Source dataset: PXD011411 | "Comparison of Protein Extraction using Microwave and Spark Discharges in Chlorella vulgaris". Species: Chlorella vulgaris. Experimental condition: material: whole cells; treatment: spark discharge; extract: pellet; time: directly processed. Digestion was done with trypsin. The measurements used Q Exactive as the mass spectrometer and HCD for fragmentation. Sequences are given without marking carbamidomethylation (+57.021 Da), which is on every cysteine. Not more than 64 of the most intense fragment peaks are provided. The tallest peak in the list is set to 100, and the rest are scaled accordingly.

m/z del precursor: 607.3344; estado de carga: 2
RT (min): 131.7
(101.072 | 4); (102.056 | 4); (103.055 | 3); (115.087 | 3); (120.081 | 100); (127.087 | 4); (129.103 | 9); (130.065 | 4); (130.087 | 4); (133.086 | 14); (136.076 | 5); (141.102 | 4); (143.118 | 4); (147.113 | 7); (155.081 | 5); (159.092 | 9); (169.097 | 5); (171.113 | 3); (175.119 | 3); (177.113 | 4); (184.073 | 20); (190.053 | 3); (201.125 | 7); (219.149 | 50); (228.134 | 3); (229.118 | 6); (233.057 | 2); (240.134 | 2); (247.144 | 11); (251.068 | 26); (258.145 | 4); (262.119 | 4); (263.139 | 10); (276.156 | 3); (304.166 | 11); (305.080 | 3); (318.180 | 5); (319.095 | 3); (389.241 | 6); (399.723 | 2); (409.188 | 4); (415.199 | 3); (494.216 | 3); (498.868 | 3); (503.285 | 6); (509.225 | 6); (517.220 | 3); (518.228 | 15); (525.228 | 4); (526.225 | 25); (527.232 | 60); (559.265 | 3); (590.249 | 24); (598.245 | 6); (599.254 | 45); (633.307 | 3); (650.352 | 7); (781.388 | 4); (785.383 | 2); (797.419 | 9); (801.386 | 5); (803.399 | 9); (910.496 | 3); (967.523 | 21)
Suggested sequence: FVGLFFNLEK (confident, 99%)
Modified residues: none | Intensity explained: 40% | Cleavages seen: 8 of 9 | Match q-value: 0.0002 | Protein: Uncharacterized protein (D9Q98_000265, A0A9D4TXW2) | Order not fixed by the main ion series: F1-V2
Labelled peaks: [(147.113, "y1"), (276.156, "y2"), (389.241, "y3"), (503.285, "y4"), (650.352, "y5"), (797.419, "y6"), (910.496, "y7"), (967.523, "y8"), (247.144, "b2"), (304.166, "b3"), (129.103, "y1-H2O"), (130.087, "y1-NH3"), (258.145, "y2-H2O"), (219.149, "a2"), (318.180, "GLF internal"), (409.188, "FFN internal"), (102.056, "E immonium"), (120.081, "F immonium")]